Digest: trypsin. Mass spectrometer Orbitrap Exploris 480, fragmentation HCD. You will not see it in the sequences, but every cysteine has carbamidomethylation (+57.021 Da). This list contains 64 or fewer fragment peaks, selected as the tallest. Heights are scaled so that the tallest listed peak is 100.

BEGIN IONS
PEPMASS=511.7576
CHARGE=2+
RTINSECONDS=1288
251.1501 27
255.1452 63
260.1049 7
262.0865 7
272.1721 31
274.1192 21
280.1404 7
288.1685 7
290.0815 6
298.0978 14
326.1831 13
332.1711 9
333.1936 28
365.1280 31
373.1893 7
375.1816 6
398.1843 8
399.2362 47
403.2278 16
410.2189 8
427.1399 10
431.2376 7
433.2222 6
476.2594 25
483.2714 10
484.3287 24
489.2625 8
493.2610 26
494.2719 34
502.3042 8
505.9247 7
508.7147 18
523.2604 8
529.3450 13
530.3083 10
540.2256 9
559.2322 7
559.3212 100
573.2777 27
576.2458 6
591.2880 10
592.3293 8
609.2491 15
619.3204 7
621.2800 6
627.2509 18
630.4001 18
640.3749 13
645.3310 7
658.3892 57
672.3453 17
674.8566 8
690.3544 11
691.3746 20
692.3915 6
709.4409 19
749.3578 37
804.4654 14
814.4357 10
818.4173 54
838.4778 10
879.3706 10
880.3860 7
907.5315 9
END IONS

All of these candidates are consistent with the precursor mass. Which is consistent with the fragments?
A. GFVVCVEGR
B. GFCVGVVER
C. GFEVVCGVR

Choice B, GFCVGVVER.

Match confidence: secure
Assigned peaks: 365.1280 is b3, 403.2278 is y3, 502.3042 is y4, 559.3212 is y5, 640.3749 is y6-H2O, 658.3892 is y6, 818.4173 is y7